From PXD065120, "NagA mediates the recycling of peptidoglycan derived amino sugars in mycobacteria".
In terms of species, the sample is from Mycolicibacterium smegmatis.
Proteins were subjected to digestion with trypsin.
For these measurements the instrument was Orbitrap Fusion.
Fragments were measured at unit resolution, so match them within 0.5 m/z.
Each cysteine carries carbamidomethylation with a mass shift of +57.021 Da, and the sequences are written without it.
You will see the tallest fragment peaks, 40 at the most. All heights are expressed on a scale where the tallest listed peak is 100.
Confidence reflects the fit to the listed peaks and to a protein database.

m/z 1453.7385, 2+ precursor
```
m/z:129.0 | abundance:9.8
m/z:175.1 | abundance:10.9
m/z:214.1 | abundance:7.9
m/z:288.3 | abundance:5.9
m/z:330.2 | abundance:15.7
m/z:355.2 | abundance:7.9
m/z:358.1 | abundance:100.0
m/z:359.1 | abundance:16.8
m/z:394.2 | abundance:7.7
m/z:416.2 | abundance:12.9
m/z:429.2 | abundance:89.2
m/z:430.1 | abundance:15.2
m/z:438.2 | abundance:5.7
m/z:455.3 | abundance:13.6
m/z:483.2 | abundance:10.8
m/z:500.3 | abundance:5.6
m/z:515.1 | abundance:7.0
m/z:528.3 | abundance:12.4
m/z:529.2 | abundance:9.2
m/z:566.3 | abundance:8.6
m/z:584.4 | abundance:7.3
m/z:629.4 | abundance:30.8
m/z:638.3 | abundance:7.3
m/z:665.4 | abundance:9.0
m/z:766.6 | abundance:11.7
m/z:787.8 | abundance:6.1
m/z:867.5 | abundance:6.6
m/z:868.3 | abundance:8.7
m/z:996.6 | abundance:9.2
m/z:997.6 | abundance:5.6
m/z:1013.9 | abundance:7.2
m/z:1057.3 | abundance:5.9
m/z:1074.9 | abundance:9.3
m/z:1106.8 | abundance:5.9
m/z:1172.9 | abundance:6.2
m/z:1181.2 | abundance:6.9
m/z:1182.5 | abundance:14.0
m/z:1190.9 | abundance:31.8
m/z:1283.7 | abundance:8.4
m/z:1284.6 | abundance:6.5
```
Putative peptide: (pyro)-QFVAVPLGSGATVEGQVTGEETHGGVQLR [0.90]
PTMs: cyclisation to pyroglutamate on the N-terminus | Calculated monoisotopic mass: 2905.4570 Da | Bond coverage: 12 of 28 | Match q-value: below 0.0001 | Organism: Mycolicibacterium smegmatis | Observed mass: 2905.462 Da | Order not fixed by the main ion series: Q1-V3, P6-V17, G19-E20, G24-V26
Fragment assignments:
ion	m/z
y1 +R	175.1
y2 +L	288.3
y3 +Q	416.2
y6 +GGV	629.4
y7 +H	766.6
y8 +T	867.5
y9 +E	996.6
y11 +GE	1182.5
y12 +T	1283.7
b3 +(pyro)-QFV	358.1
b4 +A	429.2
b5 +V	528.3
y24-H2O(2+)	1181.2
a3	330.2
a5	500.3
b3+i	359.1
b4+i	430.1
y9+i	997.6
y12+i	1284.6